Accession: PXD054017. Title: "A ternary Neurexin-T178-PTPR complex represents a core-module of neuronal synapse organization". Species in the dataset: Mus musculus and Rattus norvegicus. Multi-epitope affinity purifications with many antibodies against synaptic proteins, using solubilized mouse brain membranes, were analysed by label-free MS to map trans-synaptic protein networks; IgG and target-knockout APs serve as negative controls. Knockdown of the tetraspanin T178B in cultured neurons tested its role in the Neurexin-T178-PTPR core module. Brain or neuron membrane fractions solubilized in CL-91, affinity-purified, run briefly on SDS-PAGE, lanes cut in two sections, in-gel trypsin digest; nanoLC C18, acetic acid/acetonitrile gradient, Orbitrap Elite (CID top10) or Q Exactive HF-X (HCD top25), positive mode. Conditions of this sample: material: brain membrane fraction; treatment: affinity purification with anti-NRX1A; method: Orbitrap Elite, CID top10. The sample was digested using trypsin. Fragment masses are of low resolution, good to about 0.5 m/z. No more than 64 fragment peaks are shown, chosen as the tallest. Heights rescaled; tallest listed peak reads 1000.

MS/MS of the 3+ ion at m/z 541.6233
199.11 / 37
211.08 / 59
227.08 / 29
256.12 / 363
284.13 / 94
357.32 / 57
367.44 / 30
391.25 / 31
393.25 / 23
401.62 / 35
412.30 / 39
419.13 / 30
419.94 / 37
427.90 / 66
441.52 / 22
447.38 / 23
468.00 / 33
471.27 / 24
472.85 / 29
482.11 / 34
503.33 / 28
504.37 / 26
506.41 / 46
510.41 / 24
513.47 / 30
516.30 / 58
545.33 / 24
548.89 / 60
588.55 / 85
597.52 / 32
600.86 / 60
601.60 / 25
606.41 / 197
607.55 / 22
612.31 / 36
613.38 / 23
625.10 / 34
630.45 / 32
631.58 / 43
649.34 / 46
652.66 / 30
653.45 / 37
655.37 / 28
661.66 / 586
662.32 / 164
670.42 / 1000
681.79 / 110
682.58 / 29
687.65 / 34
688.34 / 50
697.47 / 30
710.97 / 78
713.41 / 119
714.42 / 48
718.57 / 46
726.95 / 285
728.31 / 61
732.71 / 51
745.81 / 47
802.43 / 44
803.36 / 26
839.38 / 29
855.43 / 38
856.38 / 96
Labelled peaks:
  256.12 a2
  284.13 b2
  412.30 b3
  503.33 y4
  606.41 y10++
  670.42 y11++
  681.79 b11++
  688.34 y6
  726.95 y12++
  802.43 y7
Call: [Carbamidomethyl]-LLQDFFNGKELNK
Est. probability: 80%
Precursor neutral mass: 1621.848 Da